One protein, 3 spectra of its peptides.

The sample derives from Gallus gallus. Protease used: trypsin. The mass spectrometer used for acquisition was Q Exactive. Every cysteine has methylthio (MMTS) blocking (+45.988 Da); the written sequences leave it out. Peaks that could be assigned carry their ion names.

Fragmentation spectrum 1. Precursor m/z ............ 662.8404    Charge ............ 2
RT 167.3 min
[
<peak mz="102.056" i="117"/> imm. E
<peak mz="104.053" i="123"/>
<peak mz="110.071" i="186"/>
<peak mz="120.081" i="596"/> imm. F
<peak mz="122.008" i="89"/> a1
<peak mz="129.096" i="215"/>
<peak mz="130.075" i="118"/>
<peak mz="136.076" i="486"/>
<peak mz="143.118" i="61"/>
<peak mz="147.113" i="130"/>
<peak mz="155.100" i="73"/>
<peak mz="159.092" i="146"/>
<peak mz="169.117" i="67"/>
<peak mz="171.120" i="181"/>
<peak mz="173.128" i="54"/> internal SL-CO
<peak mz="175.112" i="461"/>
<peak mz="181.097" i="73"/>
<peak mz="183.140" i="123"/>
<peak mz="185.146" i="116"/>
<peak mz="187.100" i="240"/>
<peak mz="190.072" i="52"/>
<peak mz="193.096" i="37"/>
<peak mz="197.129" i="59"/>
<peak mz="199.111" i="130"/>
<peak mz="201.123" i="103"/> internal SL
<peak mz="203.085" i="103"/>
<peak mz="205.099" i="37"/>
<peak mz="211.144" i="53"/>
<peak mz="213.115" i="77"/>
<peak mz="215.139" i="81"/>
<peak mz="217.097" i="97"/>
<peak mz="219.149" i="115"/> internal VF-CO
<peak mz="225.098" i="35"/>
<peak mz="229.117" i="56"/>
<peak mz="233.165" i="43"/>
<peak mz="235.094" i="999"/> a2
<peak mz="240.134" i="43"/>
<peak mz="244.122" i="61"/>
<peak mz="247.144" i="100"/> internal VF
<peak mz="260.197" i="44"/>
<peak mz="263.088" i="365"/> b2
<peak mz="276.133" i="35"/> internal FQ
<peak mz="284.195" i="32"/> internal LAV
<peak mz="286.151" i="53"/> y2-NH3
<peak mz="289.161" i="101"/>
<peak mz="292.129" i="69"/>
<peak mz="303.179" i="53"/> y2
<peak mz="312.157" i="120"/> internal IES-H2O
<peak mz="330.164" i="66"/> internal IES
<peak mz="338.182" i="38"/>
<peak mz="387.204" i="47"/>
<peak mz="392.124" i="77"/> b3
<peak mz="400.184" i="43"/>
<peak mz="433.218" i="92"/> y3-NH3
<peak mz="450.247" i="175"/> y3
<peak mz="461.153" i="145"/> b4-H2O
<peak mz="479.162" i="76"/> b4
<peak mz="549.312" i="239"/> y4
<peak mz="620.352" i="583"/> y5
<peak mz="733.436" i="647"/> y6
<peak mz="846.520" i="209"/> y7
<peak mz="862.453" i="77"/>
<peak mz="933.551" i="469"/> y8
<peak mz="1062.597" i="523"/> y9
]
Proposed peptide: CIESLLAVFQR, probability 99%

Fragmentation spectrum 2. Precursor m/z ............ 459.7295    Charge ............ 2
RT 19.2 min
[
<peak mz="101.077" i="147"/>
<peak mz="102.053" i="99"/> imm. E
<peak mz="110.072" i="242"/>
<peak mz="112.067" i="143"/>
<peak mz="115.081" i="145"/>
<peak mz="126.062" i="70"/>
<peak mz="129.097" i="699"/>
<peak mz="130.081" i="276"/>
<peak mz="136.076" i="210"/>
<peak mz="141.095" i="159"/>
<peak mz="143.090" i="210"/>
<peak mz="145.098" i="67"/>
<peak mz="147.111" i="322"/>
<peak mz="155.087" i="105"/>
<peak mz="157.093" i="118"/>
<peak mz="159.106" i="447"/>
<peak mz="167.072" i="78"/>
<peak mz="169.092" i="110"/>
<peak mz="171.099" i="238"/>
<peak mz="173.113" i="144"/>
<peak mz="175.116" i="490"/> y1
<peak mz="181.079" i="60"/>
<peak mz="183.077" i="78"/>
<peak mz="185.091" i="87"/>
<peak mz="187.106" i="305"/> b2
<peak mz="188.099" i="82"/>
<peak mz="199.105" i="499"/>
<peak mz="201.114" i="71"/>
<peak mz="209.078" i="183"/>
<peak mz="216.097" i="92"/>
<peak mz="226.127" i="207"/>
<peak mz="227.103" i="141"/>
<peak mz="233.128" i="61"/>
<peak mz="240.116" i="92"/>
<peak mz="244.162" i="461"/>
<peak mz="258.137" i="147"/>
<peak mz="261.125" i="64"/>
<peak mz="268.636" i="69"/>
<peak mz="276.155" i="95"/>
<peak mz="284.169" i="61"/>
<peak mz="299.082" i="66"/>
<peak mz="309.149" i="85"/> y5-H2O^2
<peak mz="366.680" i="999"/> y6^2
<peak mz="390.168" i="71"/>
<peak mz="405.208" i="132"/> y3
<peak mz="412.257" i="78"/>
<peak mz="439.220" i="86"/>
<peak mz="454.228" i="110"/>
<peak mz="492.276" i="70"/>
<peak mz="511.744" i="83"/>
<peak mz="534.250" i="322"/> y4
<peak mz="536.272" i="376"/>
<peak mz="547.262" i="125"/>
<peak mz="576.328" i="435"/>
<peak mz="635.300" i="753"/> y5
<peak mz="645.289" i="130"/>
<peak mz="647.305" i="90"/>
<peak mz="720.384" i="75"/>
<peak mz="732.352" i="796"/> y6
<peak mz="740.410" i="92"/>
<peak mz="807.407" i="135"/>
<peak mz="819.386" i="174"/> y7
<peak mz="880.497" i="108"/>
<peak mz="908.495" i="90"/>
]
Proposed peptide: VSPTETER, probability 99%

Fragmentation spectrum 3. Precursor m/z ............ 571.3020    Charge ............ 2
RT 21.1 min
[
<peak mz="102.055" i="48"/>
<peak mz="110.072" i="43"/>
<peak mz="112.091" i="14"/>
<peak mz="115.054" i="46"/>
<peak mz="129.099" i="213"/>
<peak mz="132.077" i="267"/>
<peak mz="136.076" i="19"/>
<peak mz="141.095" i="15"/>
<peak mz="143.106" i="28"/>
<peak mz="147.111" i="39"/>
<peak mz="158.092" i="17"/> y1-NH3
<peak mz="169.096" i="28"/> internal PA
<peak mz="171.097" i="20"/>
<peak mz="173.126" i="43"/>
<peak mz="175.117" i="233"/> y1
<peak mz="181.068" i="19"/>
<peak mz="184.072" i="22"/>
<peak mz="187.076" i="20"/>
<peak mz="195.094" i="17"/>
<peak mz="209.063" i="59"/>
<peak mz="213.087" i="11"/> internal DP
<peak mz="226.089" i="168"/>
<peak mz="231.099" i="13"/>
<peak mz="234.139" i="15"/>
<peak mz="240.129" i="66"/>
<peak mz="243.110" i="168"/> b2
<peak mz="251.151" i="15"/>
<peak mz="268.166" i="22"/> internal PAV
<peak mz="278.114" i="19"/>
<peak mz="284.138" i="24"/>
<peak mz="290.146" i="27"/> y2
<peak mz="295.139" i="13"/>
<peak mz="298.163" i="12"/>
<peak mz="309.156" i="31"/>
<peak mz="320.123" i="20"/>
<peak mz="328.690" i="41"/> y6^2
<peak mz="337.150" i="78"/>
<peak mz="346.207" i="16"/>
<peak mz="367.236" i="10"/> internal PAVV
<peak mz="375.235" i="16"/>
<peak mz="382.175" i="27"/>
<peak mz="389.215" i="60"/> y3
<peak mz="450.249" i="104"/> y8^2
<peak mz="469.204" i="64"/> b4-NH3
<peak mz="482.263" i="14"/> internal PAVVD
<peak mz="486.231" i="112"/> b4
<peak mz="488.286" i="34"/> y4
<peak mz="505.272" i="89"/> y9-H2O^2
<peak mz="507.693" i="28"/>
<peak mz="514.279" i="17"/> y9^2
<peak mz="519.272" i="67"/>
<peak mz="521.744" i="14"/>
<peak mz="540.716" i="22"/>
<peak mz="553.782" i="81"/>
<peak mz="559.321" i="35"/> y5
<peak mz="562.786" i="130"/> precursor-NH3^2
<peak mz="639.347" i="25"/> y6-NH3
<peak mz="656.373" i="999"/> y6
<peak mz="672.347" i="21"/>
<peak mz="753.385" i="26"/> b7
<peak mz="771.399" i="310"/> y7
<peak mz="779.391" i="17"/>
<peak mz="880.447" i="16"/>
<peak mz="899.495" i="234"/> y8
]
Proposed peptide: NQKDPAVVDR, probability 99%

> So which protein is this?
Protein S100-A11 (S100A11, P24479).

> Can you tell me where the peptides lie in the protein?
VSPTETER (4-11), CIESLLAVFQR (12-22), NQKDPAVVDR (52-61).

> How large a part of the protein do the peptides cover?
Together they cover 29 out of 101 residues (29%).